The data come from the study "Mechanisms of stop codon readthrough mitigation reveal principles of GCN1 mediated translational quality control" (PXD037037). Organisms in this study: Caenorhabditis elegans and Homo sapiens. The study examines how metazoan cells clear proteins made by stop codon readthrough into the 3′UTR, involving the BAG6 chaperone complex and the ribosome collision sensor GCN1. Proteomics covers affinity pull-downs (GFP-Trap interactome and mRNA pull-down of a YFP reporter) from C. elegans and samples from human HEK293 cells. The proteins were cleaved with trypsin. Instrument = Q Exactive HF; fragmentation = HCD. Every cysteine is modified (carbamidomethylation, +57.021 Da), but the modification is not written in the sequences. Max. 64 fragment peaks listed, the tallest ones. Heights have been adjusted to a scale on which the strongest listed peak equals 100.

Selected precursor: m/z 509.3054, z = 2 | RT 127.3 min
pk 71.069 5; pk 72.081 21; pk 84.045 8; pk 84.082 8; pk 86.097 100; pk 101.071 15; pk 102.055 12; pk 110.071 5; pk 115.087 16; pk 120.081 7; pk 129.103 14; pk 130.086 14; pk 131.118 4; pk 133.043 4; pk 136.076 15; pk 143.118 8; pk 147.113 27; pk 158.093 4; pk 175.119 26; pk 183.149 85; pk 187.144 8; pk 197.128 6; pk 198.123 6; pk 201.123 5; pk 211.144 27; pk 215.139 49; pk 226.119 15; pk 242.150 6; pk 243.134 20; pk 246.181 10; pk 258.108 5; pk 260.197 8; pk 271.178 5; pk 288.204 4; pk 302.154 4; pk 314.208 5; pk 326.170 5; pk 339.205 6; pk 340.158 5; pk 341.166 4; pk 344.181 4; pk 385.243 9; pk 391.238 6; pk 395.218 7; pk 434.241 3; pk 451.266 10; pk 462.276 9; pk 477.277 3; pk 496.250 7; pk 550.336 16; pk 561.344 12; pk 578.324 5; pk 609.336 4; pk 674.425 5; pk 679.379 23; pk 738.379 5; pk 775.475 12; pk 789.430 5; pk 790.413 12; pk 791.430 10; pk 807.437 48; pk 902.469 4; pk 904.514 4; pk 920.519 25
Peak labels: [(147.113, "y1+"), (260.197, "y2+"), (391.238, "y3+"), (462.276, "y4+"), (561.344, "y5+"), (674.425, "y6+"), (775.475, "y7+"), (904.514, "y8+"), (243.134, "b2+"), (344.181, "b3+"), (129.103, "y1-H2O+"), (130.086, "y1-NH3+"), (326.170, "b3-H2O+"), (215.139, "a2+"), (302.154, "VAM internal"), (314.208, "TIV internal"), (385.243, "TIVA internal"), (72.081, "imm V"), (84.045, "imm E-H2O"), (84.082, "imm K-NH3"), (86.097, "imm L/I"), (102.055, "imm E")]
Peptide: LETIVAMLK, confident
Modifications: none; Calculated monoisotopic mass: 1016.5940 Da; Intensity explained: 42%; Observed mass: 1016.596 Da; Stretches of unproven order: none